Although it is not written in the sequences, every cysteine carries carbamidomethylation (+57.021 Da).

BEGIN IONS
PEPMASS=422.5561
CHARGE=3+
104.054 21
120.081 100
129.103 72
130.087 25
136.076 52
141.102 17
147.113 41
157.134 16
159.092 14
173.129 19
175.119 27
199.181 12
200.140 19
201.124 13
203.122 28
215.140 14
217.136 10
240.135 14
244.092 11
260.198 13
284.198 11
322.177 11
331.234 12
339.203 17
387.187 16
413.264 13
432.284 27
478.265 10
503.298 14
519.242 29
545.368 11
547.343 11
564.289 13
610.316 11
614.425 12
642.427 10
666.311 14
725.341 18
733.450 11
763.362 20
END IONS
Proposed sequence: NLKFPFDQEK
Match probability: 0.90
Calculated monoisotopic mass: 1264.6452 Da
Precursor mass error: +1.0 ppm
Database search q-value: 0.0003
Protein: Protein disulfide-isomerase (NCU09223, Q7S399)
Protein positions: 312-321
Taxon: Neurospora crassa
Measured neutral mass: 1264.646 Da
Peak labels: 120.081 = immonium F; 129.103 = y1-H2O; 130.087 = y1-NH3; 147.113 = y1; 200.140 = a2; 339.203 = b3-NH3; 387.187 = y3-NH3; 503.298 = b4; 519.242 = y4; 666.311 = y5; 763.362 = y6

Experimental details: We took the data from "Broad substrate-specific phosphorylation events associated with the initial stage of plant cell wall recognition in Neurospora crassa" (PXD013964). The biological source of the sample is Neurospora crassa. Protease: trypsin. MS/MS acquired on Q Exactive.